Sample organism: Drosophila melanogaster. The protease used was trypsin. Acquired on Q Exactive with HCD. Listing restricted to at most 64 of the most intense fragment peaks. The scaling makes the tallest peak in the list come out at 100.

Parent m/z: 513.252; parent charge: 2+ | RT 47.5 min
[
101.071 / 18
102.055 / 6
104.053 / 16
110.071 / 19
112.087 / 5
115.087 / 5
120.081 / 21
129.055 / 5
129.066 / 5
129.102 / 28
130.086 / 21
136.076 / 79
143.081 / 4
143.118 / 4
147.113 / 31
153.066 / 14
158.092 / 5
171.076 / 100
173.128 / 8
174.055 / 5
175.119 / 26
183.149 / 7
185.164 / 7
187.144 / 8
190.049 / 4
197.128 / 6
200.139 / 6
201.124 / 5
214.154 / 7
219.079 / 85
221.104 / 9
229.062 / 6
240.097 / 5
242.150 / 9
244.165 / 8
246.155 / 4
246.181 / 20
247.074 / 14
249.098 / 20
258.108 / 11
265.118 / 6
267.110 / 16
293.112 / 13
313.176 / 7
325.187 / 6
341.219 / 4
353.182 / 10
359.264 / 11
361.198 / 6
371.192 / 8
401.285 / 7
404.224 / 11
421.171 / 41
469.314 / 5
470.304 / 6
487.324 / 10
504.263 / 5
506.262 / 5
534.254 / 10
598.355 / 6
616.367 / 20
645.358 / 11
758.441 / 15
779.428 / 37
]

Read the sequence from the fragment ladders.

The 2+ precursor ion, m/z 513.252, has neutral mass 1024.489 Da.

Here is the y series, read from the C-terminus and starting from water plus a proton (19.018):
y1 147.113: +128.095 = K
y2 246.181: +99.068 = V
y3 359.264: +113.083 = L/I
y4 487.324: +128.060 = Q
y5 616.367: +129.043 = E
y6 779.428: +163.061 = Y
From the last y ion up to MH+: 246.07 = tentatively D + M, order unknown

From these steps alone: <246.07>YEQLVK. Mass does not tell L from I, so L stands for either.

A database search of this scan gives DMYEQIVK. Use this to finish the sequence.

DM accounts for the 246.07 gap (calc. 246.067).
Calculated mass 1024.490 Da; observed 1024.489 Da.

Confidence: 0.99
Annotated peaks:
219.079 → a2
136.076 → imm Y
421.171 → YEQ internal
779.428 → y6
147.113 → y1
129.102 → y1-H2O
130.086 → y1-NH3
616.367 → y5
246.181 → y2
101.071 → imm Q
104.053 → imm M
247.074 → b2
359.264 → y3
534.254 → YEQI internal
353.182 → EQI-H2O internal
487.324 → y4
244.165 → y4^2+
371.192 → EQI internal
229.062 → b2-H2O
102.055 → imm E
598.355 → y5-H2O
469.314 → y4-H2O
341.219 → QIV internal